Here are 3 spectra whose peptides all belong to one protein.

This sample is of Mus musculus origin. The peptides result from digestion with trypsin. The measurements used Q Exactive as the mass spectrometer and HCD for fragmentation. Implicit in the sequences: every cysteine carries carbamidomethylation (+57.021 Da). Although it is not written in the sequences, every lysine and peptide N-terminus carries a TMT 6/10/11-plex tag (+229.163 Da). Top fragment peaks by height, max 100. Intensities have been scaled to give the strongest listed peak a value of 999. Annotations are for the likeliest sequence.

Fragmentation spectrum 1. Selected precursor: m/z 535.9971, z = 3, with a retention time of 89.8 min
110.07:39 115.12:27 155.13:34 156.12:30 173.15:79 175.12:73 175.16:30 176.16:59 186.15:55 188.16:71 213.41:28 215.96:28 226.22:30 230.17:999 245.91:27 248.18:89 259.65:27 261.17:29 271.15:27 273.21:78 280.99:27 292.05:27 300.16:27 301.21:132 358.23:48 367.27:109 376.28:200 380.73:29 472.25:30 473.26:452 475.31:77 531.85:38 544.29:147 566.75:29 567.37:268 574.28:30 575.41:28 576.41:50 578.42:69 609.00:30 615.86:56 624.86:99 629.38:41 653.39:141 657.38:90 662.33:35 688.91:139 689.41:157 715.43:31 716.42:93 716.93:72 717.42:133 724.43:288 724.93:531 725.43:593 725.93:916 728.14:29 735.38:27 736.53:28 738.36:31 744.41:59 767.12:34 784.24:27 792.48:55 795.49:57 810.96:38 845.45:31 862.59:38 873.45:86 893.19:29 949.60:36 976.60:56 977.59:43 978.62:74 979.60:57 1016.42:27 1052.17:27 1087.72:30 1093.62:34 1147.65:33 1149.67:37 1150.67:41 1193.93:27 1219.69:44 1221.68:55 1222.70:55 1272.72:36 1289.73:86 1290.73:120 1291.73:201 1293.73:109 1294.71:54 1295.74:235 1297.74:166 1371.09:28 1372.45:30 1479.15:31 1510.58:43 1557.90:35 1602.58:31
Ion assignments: y1 +K = 376.28, y2²⁺ +K = 367.27, y4 +SE = 949.60, y4²⁺ = 475.31, y5²⁺ +L = 531.85, y6²⁺ +A = 567.37, y8²⁺ +GD = 653.39, b1 +A = 301.21, b2 +G = 358.23, b3 +D = 473.26, b4 +A = 544.29, b5 +L = 657.38, b6 +S = 744.41, b7 +E = 873.45, b8²⁺ +K = 615.86, a1 = 273.21, a5 = 629.38, a6 = 716.42, a7 = 845.45, DAL internal = 300.16, cleaved tag = 230.17
Proposed sequence: AGDALSEKK
Match probability: 99%
Not ruled out: none

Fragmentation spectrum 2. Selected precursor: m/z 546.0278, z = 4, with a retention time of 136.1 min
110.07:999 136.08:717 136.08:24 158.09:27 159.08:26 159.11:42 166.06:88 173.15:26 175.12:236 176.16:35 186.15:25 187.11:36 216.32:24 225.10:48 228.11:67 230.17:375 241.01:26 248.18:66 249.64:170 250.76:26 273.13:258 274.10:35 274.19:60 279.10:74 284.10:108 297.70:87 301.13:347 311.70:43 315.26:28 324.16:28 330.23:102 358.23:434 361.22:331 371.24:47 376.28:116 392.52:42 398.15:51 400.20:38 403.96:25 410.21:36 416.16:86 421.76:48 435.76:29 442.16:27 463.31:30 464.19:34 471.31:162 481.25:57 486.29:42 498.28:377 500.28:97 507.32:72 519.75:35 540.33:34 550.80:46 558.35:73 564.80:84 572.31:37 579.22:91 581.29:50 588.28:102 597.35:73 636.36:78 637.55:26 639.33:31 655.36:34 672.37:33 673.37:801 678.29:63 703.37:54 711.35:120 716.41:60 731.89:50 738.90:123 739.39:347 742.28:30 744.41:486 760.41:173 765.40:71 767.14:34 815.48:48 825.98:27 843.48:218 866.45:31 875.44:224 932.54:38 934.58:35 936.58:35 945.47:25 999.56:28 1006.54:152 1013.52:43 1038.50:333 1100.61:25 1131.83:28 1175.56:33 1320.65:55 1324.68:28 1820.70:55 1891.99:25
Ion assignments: y1 +R = 175.12, y2 +V = 274.19, y3 +S = 361.22, y4 +H = 498.28, y4²⁺ = 249.64, y5 +V = 597.35, y6 +Y = 760.41, y7 +D = 875.44, y8 +Y = 1038.50, y8²⁺ = 519.75, y9 +H = 1175.56, y9²⁺ = 588.28, y9³⁺ = 392.52, b1 +Q = 358.23, b2 +L = 471.31, b3 +S = 558.35, b4 +D = 673.37, b5 +A = 744.41, b6 +V = 843.48, b7 +Y = 1006.54, b8²⁺ +H = 572.31, b10²⁺ +YD = 711.35, y1-NH3 = 158.09, y4-NH3 = 481.25, b3-H2O = 540.33, b4-H2O = 655.36, a1 = 330.23, a5 = 716.41, a6 = 815.48, SV-CO internal = 159.11, SV internal = 187.11, HS internal = 225.10, YH-CO internal = 273.13, SDA internal = 274.10, YD internal = 279.10, YH internal = 301.13, VHS internal = 324.16, VYH internal = 400.20, HYD internal = 416.16, YDY internal = 442.16, YHY internal = 464.19, YHYD internal = 579.22, imm(H) = 110.07, imm(Y) = 136.08, cleaved tag = 230.17
Proposed sequence: QLSDAVYHYDYVHSVR
Match probability: 99%
Not ruled out: none

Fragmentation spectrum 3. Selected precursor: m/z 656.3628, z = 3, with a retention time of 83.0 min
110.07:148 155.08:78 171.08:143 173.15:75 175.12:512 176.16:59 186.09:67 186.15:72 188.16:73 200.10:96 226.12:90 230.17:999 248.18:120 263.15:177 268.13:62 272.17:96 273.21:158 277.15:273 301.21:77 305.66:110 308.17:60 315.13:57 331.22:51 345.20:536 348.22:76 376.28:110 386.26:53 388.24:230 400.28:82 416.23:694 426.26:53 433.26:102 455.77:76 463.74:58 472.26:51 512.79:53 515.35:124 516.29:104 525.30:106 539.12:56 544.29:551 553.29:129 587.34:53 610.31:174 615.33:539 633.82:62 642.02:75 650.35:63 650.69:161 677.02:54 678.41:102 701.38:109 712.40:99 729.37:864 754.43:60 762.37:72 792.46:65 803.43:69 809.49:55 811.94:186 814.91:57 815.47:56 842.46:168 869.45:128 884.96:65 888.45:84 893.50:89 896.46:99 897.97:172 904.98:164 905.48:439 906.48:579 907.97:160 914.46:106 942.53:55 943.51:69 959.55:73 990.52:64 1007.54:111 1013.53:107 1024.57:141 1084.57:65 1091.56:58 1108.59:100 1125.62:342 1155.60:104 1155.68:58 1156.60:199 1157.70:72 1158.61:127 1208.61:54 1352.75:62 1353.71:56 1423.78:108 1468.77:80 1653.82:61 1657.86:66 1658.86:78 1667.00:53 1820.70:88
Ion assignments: y1 +R = 175.12, y3²⁺ +YK = 348.22, y5²⁺ +TN = 455.77, y6 +N = 1024.57, y6²⁺ = 512.79, y7 +T = 1125.62, y9 +NI = 1352.75, y10 +A = 1423.78, y10²⁺ = 712.40, y12²⁺ +AQ = 811.94, b1 +D = 345.20, b2 +A = 416.23, b3 +Q = 544.29, b4 +A = 615.33, b5 +N = 729.37, b6 +I = 842.46, b7 +T = 943.51, y2-NH3 = 515.35, y3-NH3 = 678.41, y4-NH3 = 792.46, y5-NH3 = 893.50, y6-NH3 = 1007.54, y7-NH3 = 1108.59, y12-NH3²⁺ = 803.43, a2 = 388.24, a3 = 516.29, a4 = 587.34, a5 = 701.38, precursor-H2O³⁺ = 650.35, precursor-NH3³⁺ = 650.69, AN internal = 186.09, AQ internal = 200.10, cleaved tag = 230.17
Proposed sequence: DAQANITNTNYKR
Match probability: 99%
Not ruled out: none

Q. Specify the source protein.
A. Nebulin (Neb, A0A571BF58).